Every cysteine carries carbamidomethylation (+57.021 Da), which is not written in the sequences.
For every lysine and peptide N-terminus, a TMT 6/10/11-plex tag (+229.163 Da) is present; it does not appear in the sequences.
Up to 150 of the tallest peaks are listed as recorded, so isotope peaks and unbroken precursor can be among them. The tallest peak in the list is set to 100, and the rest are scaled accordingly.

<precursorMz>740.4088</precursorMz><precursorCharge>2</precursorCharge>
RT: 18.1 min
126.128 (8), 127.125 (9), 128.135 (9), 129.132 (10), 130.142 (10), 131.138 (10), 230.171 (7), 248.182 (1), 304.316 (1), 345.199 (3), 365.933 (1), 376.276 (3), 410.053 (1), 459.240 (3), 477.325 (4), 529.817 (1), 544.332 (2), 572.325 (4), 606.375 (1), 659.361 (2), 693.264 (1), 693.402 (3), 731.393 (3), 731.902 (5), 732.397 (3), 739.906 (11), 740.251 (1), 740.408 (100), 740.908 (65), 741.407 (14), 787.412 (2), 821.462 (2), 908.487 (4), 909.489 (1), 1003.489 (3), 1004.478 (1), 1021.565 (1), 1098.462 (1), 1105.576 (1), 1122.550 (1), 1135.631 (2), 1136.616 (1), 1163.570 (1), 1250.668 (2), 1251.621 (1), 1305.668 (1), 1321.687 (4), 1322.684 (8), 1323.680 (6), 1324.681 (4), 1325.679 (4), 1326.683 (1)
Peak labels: [(376.276, "y1 +K"), (477.325, "y2 +T"), (606.375, "y3 +E"), (693.402, "y4 +S"), (821.462, "y5 +Q"), (908.487, "y6 +S"), (1021.565, "y7 +L"), (1135.631, "y8 +N"), (345.199, "b1 +D"), (459.240, "b2 +N"), (572.325, "b3 +L"), (659.361, "b4 +S"), (787.412, "b5 +Q"), (1003.489, "b7 +SE"), (544.332, "a3"), (731.393, "prec-H2O++"), (731.902, "prec-NH3++"), (740.408, "prec++"), (230.171, "tag ion"), (126.128, "reporter ion"), (127.125, "reporter ion"), (128.135, "reporter ion"), (129.132, "reporter ion"), (130.142, "reporter ion"), (131.138, "reporter ion"), (732.397, "prec-NH3++ 13C"), (740.908, "prec++ 13C"), (741.407, "prec++ 13C2"), (909.489, "y6 13C")]
Sequence: DNLSQSETK
Probability: 0.99
PTMs: only the fixed ones; Elemental formula: C56[13C]8H108N14[15N]2O23; Precursor mass error: +3.3 ppm; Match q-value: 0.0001; Taxon: Rattus norvegicus; Observed mass: 1478.803 Da; Order taken from the database: none

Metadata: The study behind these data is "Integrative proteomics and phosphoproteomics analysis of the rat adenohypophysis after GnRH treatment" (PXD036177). In terms of species, the sample is from Rattus norvegicus. Sample conditions: material: adenohypophysis; multiplexed conditions: negative control and GnRH (gonadorelin) treated. The protease here was trypsin. MS2 spectra: HCD, acquired on Q Exactive HF.